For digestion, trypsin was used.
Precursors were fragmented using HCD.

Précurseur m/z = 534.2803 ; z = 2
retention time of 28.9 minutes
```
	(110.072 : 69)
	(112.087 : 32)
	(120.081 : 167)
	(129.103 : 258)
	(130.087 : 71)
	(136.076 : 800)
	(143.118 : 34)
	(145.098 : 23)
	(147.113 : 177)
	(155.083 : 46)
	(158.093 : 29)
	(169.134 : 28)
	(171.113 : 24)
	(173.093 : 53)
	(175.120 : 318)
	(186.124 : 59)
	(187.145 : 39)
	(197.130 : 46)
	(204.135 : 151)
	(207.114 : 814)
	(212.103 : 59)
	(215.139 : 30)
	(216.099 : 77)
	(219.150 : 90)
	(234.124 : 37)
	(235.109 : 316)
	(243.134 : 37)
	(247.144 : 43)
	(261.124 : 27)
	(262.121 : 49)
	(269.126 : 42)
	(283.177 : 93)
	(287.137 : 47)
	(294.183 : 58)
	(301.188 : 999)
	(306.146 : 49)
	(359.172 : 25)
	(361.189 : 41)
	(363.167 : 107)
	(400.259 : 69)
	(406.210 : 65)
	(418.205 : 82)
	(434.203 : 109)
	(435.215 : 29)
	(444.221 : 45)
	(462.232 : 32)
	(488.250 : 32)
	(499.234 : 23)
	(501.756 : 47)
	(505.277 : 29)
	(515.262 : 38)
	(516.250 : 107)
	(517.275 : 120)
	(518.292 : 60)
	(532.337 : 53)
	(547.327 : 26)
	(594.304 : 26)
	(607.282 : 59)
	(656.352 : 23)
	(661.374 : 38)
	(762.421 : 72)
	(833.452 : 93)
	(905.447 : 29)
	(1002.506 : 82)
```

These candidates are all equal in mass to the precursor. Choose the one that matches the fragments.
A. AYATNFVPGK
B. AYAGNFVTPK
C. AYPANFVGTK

Option A, AYATNFVPGK. How many b and y ions match? 10 for A, 6 for B and 3 for C.

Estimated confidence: confident
Marked peaks: {"imm F": 120.081, "y1-H2O": 129.103, "y1-NH3": 130.087, "imm Y": 136.076, "internal-AT-CO": 145.098, "y1": 147.113, "internal-PG": 155.083, "internal-VP-CO": 169.134, "internal-AT": 173.093, "y2-H2O": 186.124, "internal-VP": 197.130, "y2": 204.135, "a2": 207.114, "internal-TN": 216.099, "internal-FV-CO": 219.150, "internal-NF-CO": 234.124, "b2": 235.109, "internal-FV": 247.144, "internal-NF": 262.121, "internal-ATN-H2O": 269.126, "y3-H2O": 283.177, "internal-ATN": 287.137, "y3": 301.188, "b3": 306.146, "internal-NFV": 361.189, "internal-TNF": 363.167, "y4": 400.259, "internal-ATNF": 434.203, "y5": 547.327, "y6": 661.374, "y7": 762.421, "y8": 833.452}